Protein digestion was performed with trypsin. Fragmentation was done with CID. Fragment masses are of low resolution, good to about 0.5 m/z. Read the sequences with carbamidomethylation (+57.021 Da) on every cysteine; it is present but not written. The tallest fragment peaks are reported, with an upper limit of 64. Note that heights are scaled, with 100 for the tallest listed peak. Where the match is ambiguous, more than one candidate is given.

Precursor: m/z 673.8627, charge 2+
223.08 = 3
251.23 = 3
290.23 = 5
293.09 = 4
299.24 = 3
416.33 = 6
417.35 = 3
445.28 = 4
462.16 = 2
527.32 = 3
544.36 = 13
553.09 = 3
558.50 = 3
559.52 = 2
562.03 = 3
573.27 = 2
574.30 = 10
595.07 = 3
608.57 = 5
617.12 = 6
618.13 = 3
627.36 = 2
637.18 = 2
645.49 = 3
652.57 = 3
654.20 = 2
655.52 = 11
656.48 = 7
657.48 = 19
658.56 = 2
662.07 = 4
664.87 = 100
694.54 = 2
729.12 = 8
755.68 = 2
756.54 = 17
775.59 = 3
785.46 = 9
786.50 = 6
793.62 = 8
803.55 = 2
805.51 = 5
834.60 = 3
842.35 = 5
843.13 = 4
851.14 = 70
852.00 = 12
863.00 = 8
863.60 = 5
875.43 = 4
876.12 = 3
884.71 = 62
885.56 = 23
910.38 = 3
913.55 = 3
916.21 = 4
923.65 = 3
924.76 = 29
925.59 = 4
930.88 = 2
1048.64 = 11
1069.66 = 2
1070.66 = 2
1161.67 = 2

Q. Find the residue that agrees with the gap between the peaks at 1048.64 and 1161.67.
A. Spacing 113.03 -> leucine or isoleucine (L/I), residue mass 113.08.

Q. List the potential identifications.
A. QGLYEVIQNFK(+8.01) (almost certain, 99%)

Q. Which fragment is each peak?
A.
- precursor-18^2, 664.87
- y7, 885.56
- y5, 657.48
- y6, 756.54
- y4, 544.36
- y8, 1048.64
- b5-17, 574.30
- b7-18, 785.46
- y3, 416.33
- b4-17, 445.28
- y4-17, 527.32
- b3, 299.24
- b8-18, 913.55
- y9, 1161.67
- b7, 803.55
- y5 iso1, 658.56
- b5-18, 573.27

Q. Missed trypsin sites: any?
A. No missed sites.

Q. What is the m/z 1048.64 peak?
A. At m/z 1048.64: y8, corresponding to the last 8 residues (YEVIQNFK), charge 1+.

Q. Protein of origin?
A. Uncharacterized protein (NWMN_1736, A0A0H3K974), residues 263 to 273.

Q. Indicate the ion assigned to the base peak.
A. m/z 664.87 corresponds to precursor-18^2, i.e. the whole peptide after loss of water.